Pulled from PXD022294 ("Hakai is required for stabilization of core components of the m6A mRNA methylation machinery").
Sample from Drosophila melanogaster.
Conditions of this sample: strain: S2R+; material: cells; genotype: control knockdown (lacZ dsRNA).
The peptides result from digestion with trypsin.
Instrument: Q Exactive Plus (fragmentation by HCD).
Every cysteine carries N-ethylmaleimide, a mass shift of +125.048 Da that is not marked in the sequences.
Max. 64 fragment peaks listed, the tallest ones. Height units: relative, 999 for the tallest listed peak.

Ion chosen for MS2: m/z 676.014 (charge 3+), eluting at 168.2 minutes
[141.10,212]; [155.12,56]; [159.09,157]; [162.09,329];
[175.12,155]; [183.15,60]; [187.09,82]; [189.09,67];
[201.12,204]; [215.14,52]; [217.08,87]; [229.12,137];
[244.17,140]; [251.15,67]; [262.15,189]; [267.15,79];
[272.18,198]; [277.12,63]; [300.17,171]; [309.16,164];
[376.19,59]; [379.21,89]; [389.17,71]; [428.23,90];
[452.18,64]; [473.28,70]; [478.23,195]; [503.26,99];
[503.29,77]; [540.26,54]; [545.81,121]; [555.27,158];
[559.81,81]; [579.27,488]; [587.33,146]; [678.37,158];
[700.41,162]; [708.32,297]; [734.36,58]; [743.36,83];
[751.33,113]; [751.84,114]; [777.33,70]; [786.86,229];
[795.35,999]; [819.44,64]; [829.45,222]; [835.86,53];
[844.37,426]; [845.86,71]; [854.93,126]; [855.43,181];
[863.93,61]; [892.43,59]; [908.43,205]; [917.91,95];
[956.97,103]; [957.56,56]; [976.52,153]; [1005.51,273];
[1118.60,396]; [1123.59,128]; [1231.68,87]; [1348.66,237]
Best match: LWQLHPTELLSETSESR (secure)
PTMs: none | Chemical formula: C89H140N24O30 | Calculated monoisotopic mass: 2025.0167 Da | Backbone bonds with an ion: 13 of 16 | Organism: Drosophila melanogaster
Peak labels:
W immonium 159.09
y1 175.12
internal TS 189.09
internal LS 201.12
internal SE 217.08
internal LH 251.15
y2 262.15
a2 272.18
b2 300.17
b6-H2O(2+) 379.21
y7-H2O(2+) 389.17
b3 428.23
y4 478.23
b8(2+) 503.26
b9(2+) 559.81
y5 579.27
b5 678.37
y6 708.32
y13-H2O(2+) 734.36
y13(2+) 743.36
y7-H2O 777.33
y7 795.35
y15-H2O(2+) 854.93
y15-NH3(2+) 855.43
y15(2+) 863.93
y8 908.43
y16(2+) 956.97
b8 1005.51
b9 1118.60
b10 1231.68
y12 1348.66